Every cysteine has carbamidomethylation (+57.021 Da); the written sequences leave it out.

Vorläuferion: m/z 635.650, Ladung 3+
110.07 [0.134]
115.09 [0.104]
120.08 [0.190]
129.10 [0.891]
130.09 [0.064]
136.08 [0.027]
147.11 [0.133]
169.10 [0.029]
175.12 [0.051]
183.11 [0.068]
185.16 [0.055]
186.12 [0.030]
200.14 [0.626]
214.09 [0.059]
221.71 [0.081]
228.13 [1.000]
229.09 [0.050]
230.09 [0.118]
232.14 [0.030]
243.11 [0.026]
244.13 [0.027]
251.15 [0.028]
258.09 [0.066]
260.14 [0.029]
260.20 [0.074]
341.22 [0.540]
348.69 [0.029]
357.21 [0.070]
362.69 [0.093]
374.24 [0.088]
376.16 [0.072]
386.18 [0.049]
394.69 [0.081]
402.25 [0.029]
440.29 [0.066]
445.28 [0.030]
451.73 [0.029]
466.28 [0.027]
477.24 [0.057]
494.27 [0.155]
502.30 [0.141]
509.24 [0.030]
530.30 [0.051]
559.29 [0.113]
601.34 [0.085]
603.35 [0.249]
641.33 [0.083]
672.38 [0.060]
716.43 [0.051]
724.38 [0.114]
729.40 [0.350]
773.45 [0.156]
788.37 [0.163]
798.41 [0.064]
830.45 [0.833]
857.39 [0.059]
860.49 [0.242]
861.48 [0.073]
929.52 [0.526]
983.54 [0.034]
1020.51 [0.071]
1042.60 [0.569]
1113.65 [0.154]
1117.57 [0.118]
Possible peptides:
1. KDIHFM[Oxidation]PCSGLTGANLK (moderate, 75%)
2. KDIHFM[Oxidation]PCSGLTGANIK (very low, 25%)
Mass alone cannot separate the I and L versions.
Precursor neutral mass: 1903.928 Da
What each peak is, assuming the first: y1 (147.11); y2 (260.20); y3 (374.24); y4 (445.28); y5 (502.30); y6 (603.35); y7 (716.43); y8 (773.45); y9 (860.49); y10 (1020.51); y11 (1117.57); y11²⁺ (559.29); b2 (244.13); b3 (357.21); b4 (494.27); b5 (641.33); b6 (788.37); b6²⁺ (394.69); y1-H2O (129.10); y1-NH3 (130.09); b4-NH3 (477.24); b6-CH4SO (724.38); b6-NH3²⁺ (386.18); a4 (466.28); internal-GAN (243.11); H immonium (110.07); F immonium (120.08)

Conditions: Origin (species): Homo sapiens. Triton X-100/TBS protein extraction, ProteoMiner low-abundance protein enrichment, tryptic digestion, peptide fractionation; LC-MS/MS on Q Exactive HF with PRM verification. The proteins underwent trypsin digestion. Fragmented by HCD.